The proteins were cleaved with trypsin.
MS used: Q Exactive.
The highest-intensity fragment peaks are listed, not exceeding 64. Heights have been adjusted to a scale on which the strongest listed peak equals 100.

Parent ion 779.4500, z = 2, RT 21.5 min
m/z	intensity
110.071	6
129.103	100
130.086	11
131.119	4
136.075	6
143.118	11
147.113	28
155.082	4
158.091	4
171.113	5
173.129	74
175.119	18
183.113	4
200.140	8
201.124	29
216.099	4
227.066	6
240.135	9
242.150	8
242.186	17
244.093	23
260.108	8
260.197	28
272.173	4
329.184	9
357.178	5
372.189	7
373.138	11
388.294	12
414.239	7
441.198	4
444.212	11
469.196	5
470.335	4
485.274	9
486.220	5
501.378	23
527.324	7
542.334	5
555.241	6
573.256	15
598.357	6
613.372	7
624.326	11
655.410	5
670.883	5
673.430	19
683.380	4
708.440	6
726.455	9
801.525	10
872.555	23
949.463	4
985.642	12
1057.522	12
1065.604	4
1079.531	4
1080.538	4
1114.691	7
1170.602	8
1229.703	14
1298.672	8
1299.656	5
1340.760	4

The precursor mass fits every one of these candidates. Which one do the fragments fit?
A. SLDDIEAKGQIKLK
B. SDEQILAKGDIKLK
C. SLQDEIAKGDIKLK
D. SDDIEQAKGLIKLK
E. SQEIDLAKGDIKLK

C.

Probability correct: 0.99
What each peak is: 129.10 (y1-H2O); 130.09 (y1-NH3); 147.11 (y1); 173.13 (a2); 183.11 (b2-H2O); 200.14 (int AK); 201.12 (b2); 216.10 (int QD-CO); 242.15 (int LQ); 242.19 (y2-H2O); 244.09 (int QD); 260.20 (y2); 329.18 (b3); 357.18 (int LQD); 372.19 (int AKGD); 373.14 (int QDE); 388.29 (y3); 414.24 (int KGDI); 444.21 (b4); 486.22 (int LQDE); 501.38 (y4); 555.24 (b5-H2O); 573.26 (b5); 655.41 (y6-H2O); 670.88 (y12-NH3++); 673.43 (y6); 801.53 (y7); 872.56 (y8); 985.64 (y9); 1057.52 (b10); 1114.69 (y10); 1170.60 (b11); 1229.70 (y11); 1340.76 (y12-NH3)